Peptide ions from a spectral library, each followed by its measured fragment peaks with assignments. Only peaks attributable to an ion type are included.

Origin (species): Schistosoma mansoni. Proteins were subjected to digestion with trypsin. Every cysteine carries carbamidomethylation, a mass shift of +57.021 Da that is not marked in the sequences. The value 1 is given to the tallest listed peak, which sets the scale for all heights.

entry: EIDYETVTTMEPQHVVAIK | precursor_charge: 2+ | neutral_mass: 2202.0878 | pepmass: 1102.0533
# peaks
1353.708 / 1.00 = y12+
891.545 / 0.90 = y8+
340.150 / 0.81 = b3-H2O+
358.161 / 0.55 = b3+
215.139 / 0.48 = a2+
430.301 / 0.39 = y4+
243.134 / 0.24 = b2+
503.214 / 0.21 = b4-H2O+
331.234 / 0.21 = y3+
521.226 / 0.19 = b4+
666.430 / 0.14 = y6+
$$$$
Confidence: high, 99%

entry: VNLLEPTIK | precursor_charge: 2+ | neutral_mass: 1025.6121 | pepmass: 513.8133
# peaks
86.097 / 1.00 = imm(L/I)
458.296 / 0.43 = y4+
214.118 / 0.36 = b2+
129.102 / 0.20 = y1-H2O+
147.112 / 0.19 = y1+
84.081 / 0.17 = imm(K-NH3)
569.328 / 0.15 = b5+
74.061 / 0.12 = imm(T)
130.086 / 0.12 = y1-NH3+
700.424 / 0.12 = y6+
197.092 / 0.11 = b2-NH3+
294.180 / 0.11 = PTI-H2O internal
260.196 / 0.09 = y2+
587.339 / 0.09 = y5+
84.045 / 0.09 = imm(E-H2O)
440.287 / 0.07 = b4+
813.510 / 0.07 = y7+
186.123 / 0.06 = a2+
87.056 / 0.05 = imm(N)
327.202 / 0.05 = b3+
102.055 / 0.04 = imm(E)
361.244 / 0.04 = y3+
310.177 / 0.04 = b3-NH3+
312.191 / 0.03 = PTI internal
356.219 / 0.02 = LLE internal
$$$$
Confidence: high, 99%